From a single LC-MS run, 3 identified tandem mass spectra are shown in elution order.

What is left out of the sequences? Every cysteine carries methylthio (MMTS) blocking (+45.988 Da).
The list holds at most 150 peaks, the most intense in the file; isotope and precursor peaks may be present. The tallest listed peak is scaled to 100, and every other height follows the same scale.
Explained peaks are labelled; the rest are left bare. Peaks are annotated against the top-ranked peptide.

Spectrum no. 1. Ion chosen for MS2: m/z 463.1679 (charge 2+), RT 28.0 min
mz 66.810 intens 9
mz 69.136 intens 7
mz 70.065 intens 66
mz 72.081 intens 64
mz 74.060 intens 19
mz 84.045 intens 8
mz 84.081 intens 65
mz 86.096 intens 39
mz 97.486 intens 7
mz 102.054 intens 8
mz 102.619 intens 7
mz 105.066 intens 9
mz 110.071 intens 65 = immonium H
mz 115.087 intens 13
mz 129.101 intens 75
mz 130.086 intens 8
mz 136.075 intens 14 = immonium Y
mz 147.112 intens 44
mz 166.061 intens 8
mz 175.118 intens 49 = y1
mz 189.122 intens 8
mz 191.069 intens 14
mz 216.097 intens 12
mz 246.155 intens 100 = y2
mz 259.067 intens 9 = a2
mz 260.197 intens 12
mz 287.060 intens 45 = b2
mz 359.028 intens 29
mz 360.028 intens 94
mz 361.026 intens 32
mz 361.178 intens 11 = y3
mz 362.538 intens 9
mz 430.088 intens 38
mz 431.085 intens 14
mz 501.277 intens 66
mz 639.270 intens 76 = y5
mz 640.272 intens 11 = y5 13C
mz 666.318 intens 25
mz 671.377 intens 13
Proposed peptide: CHYDDAR - 0.95
Modified residues: only the fixed ones | Bonds covered: 4 of 6 | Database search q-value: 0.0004 | Observed mass: 924.321 Da

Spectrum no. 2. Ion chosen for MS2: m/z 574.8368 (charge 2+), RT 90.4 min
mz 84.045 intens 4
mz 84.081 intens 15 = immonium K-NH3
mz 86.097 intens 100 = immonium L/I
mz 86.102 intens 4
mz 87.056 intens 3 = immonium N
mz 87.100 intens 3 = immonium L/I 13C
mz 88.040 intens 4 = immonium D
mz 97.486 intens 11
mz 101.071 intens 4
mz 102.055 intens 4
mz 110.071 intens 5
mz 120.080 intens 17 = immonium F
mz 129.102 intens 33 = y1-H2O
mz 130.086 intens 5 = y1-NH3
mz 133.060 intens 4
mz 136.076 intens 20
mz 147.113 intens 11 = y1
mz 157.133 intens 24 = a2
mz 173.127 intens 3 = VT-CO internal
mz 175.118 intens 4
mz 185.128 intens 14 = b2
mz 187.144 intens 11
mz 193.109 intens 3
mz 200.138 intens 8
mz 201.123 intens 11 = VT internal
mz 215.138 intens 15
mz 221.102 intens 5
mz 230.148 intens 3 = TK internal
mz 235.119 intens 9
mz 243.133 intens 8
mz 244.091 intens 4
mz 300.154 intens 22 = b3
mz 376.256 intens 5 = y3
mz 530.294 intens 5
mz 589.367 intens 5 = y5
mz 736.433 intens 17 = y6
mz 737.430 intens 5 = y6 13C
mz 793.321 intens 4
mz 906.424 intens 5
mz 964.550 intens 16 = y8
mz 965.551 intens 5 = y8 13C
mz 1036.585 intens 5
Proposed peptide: LADIFNVTKK - 0.99
Modified residues: none | Bonds covered: 6 of 9 | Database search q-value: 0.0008 | Observed mass: 1147.659 Da

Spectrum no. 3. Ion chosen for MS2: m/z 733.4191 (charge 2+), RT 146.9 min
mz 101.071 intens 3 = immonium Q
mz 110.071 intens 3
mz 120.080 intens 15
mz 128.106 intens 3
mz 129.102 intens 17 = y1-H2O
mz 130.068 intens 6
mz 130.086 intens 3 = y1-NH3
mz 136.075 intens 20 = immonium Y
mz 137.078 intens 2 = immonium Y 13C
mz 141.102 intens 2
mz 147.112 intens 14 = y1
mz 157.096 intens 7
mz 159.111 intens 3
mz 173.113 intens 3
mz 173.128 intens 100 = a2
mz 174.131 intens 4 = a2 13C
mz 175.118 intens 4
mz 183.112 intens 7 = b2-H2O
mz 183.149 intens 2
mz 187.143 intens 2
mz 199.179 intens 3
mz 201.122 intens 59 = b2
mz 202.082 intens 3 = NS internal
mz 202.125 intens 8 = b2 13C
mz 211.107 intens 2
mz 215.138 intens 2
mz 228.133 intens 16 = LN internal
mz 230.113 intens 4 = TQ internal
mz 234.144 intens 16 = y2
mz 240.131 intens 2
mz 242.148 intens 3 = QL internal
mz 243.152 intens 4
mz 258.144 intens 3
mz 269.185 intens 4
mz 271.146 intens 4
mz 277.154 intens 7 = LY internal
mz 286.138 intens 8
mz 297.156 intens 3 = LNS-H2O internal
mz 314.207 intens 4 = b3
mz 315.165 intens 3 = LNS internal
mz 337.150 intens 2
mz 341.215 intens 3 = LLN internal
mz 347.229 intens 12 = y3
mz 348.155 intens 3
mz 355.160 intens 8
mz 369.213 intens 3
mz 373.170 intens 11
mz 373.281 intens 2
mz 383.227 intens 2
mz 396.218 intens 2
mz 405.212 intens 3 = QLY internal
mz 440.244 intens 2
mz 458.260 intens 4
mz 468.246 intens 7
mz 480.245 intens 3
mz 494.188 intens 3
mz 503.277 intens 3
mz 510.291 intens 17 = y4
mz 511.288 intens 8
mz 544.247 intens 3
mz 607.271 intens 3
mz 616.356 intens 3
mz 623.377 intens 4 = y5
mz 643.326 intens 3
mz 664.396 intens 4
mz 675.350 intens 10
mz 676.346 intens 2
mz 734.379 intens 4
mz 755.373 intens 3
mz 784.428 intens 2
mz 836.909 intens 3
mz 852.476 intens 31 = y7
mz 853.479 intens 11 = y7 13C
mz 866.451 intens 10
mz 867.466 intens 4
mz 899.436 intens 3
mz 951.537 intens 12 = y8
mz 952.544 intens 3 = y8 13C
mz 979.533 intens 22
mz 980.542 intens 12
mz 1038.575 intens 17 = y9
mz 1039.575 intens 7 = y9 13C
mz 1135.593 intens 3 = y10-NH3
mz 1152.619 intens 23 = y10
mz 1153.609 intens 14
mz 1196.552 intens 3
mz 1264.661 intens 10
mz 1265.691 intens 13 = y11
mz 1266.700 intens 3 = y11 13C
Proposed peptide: SLLNSVTQLYLSK - 0.99
Modified residues: none | Bonds covered: 10 of 12 | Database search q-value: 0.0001 | Observed mass: 1464.824 Da

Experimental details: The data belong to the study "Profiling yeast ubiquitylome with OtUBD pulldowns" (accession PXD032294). Organism(s): Saccharomyces cerevisiae. Sample conditions: material: whole cell lysate, affinity pulldown eluate; medium: YPD; time: mid-exponential phase. Peptides were produced with trypsin as the protease. Instrument of acquisition: Q Exactive.